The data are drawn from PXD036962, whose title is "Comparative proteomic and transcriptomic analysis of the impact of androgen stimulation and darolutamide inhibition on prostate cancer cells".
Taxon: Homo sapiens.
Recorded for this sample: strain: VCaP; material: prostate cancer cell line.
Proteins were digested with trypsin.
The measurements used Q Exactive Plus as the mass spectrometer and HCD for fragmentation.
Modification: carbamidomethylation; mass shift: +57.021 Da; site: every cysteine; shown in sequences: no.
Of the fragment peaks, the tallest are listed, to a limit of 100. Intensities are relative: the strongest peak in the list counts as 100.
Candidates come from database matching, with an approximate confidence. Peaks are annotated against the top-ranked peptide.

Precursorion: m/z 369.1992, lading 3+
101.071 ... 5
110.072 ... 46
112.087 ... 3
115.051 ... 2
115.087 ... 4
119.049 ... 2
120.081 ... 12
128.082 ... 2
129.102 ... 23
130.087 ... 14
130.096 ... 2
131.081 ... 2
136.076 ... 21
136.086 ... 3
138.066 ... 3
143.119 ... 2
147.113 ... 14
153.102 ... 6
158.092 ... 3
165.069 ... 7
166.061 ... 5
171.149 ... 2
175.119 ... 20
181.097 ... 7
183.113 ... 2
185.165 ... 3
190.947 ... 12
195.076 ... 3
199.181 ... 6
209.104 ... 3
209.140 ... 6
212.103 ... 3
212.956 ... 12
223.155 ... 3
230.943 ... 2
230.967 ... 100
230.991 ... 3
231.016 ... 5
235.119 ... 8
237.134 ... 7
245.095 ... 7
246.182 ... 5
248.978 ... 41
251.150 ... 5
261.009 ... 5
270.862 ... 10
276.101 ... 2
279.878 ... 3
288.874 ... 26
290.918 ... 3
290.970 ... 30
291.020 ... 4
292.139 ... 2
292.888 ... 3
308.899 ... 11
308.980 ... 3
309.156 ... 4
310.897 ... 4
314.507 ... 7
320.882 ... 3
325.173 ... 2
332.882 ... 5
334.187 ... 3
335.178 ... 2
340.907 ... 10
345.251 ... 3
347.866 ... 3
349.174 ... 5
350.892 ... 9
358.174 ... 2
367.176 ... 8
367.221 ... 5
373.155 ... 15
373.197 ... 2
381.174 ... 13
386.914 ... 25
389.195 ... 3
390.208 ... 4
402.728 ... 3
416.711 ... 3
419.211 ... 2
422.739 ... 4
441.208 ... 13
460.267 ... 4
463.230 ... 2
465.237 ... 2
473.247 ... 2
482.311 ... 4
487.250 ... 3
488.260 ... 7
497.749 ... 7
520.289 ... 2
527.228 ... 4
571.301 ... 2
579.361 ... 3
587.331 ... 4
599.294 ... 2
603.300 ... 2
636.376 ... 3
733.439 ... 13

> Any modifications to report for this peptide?
Yes, namely oxidation on M2.

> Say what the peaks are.
147.113 → y1
246.182 → y2
345.251 → y3
482.311 → y4
579.361 → y5
733.439 → y7
367.221 → y7^2
245.095 → b2
373.155 → b3
527.228 → b5
381.174 → b7^2
129.102 → y1-18
130.087 → y1-17
422.739 → y8-17^2
181.097 → b2-64
309.156 → b3-64
463.230 → b5-64
347.866 → p-64^3
101.071 → Imm-Q
110.072 → Imm-H

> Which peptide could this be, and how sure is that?
PM[Oxidation]QPGPHVVK (confidence 99%)